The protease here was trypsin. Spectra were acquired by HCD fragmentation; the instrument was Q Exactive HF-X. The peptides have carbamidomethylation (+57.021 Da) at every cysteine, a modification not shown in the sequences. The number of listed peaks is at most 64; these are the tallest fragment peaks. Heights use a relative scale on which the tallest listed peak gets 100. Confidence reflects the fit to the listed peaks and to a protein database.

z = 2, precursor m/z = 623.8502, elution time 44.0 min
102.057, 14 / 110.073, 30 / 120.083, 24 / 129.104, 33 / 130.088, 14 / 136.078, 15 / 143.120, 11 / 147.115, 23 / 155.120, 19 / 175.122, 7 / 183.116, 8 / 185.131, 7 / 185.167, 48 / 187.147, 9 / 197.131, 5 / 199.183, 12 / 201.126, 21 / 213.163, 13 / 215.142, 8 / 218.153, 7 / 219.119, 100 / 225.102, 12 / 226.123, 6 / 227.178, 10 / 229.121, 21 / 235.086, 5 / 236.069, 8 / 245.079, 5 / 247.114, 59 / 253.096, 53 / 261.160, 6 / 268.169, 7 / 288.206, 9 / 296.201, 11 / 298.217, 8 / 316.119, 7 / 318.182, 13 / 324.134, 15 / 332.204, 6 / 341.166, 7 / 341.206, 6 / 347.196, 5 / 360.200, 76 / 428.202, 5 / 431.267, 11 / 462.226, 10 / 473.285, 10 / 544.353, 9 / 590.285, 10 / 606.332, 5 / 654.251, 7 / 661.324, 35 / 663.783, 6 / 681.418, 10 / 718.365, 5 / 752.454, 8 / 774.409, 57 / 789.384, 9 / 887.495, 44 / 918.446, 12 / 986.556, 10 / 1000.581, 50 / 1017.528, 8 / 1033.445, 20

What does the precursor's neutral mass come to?
Applying (m/z − 1.00728) × 2 yields 1245.686 Da.

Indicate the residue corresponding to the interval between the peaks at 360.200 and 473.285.
A residue mass of 113.084, that of leucine or isoleucine (L/I), matches the observed gap of 113.085.

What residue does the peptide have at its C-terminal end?
Residue: lysine (K).

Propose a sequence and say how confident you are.
M[Oxidation]VLILAQDEAK
Conf.: high
Other contenders: none found

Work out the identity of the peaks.
102.057 -> imm E, 129.104 -> y1-H2O, 130.088 -> y1-NH3, 147.115 -> y1, 183.116 -> b2-CH4SO, 185.131 -> internal-LA, 185.167 -> internal-VL-CO, 199.183 -> internal-LI-CO, 201.126 -> y2-NH3, 213.163 -> internal-VL, 218.153 -> y2, 219.119 -> a2, 227.178 -> internal-LI, 245.079 -> internal-DE, 247.114 -> b2, 296.201 -> b3-CH4SO, 298.217 -> internal-ILA, 316.119 -> internal-DEA, 332.204 -> a3, 347.196 -> y3, 360.200 -> b3, 462.226 -> y4, 473.285 -> b4, 590.285 -> y5, 661.324 -> y6, 774.409 -> y7, 887.495 -> y8, 1000.581 -> y9
Looks chimeric with: DHATNDTESFAHLIGNK (3+), giving 253.096 -> b2, 261.160 -> y2, 318.182 -> y3, 324.134 -> b3, 431.267 -> y4, 544.353 -> y5, 654.251 -> b6, 752.454 -> y7, 986.556 -> y9